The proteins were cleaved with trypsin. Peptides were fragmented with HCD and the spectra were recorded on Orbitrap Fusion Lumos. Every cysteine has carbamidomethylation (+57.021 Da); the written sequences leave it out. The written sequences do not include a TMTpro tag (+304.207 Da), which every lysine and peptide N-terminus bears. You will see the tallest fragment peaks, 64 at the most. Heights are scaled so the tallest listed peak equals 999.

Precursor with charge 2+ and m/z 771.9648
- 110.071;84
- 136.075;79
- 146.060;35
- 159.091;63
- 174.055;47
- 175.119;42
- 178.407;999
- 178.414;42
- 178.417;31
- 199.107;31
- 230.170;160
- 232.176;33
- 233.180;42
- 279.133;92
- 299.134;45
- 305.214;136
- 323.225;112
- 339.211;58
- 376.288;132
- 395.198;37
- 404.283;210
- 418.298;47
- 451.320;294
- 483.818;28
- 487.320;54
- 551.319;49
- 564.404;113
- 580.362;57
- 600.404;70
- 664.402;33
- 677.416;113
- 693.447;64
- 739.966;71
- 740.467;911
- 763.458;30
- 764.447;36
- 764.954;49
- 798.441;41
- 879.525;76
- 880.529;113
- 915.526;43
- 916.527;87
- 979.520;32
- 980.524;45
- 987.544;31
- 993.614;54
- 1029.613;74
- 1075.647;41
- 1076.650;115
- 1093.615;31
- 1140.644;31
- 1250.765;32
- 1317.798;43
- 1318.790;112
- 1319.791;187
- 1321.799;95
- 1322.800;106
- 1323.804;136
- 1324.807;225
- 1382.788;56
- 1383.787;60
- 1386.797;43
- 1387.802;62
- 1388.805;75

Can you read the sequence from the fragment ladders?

For the precursor at m/z 771.9648 in charge state 2+, the neutral mass is 1541.915 Da.

Reading the y ions from the C-terminus, with water plus a proton (19.018) as the start:
y1 451.320: +432.302 = K(+304.21)
y2 564.404: +113.084 = L/I
y3 693.447: +129.043 = E
y4 879.525: +186.078 = W
The gap from the last y ion to the whole peptide (MH+) is 663.40, which corresponds to unidentified residues

The b ladder begins at 1.007 (a proton) and is read from the N-terminus:
b1 404.283: +403.276 = V with the terminal +304.21
b2 551.319: +147.036 = M(+15.99)
b3 664.402: +113.083 = L/I
b5 979.520: +315.118 = a gap that fits E + W (order open)
Remaining mass between the last b ion and MH+ - H2O: 545.39 = a gap that fits K(+304.21) + L/I (order open)

This spectrum was matched to VM[Oxidation]IWELK, which has a computed mass of 1541.914 Da. The steps do not tell L from I, so the letters chosen there are not shown by the ladders.

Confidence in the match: 0.99
Peak labels: y1 = 451.320 | y2 = 564.404 | y3 = 693.447 | y4 = 879.525 | b1 = 404.283 | b2 = 551.319 | b3 = 664.402 | b5 = 979.520 | y6-CH4SO = 1075.647 | b2-CH4SO = 487.320 | b3-CH4SO = 600.404 | b5-CH4SO = 915.526 | a1 = 376.288 | precursor-CH4SO++ = 739.966 | precursor-NH3++ = 763.458 | imm W = 159.091 | cleaved tag = 305.214